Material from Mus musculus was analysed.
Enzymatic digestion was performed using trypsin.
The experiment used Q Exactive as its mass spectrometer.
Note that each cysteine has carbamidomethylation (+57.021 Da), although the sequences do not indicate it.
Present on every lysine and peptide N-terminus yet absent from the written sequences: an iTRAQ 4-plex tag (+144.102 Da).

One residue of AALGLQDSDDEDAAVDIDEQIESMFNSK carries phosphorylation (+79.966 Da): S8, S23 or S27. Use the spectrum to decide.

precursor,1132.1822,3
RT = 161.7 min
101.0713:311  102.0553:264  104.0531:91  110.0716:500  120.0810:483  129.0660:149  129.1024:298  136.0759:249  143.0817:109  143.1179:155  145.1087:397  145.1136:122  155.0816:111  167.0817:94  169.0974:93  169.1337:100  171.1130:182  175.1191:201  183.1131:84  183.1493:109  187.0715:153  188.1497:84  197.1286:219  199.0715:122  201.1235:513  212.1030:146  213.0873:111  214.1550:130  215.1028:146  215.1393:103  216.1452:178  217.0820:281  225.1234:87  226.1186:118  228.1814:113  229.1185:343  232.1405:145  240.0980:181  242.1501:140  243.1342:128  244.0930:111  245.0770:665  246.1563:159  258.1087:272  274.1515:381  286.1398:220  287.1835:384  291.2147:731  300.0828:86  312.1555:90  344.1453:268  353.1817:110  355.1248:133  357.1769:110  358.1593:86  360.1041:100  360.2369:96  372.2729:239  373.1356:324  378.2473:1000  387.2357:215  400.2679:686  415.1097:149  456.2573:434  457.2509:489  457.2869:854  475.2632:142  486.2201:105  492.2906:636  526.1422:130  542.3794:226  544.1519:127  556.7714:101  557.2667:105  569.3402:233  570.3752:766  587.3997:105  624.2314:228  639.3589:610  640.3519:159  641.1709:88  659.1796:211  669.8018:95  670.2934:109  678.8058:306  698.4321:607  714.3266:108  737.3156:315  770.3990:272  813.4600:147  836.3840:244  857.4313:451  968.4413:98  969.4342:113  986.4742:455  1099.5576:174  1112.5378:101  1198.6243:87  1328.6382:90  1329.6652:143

The residue carrying it is S8: AALGLQDS[+79.9663]DDEDAAVDIDEQIESMFNSK. Modification at S8 explains y6 at 857.4313, y7 at 986.4742 and y8 at 1099.5576; modification at S23 does not. What is seen for y2 at 378.2473, y3 at 492.2906 and y4 at 639.3589 fits S8 and does not fit S27.

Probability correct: 99%
Assignments:
  101.07 immonium Q
  102.06 immonium E
  104.05 immonium M
  120.08 immonium F
  145.11 tag ion
  188.15 a1
  216.15 b1
  242.15 internal ALG
  258.11 internal DAA
  286.14 internal AVD
  287.18 b2
  291.21 y1
  344.15 internal DID
  355.12 internal DEQ-H2O
  357.18 internal LQD
  358.16 internal IDE
  360.10 internal DDE
  360.24 y2-H2O
  372.27 a3
  373.14 internal DEQ
  378.25 y2
  400.27 b3
  457.29 b4
  475.26 y3-NH3
  486.22 internal IDEQ
  492.29 y3
  542.38 a5
  570.38 b5
  639.36 y4
  698.43 b6
  770.40 y5
  813.46 b7
  857.43 y6
  986.47 y7
  1099.56 y8
  1112.54 b10-H3PO4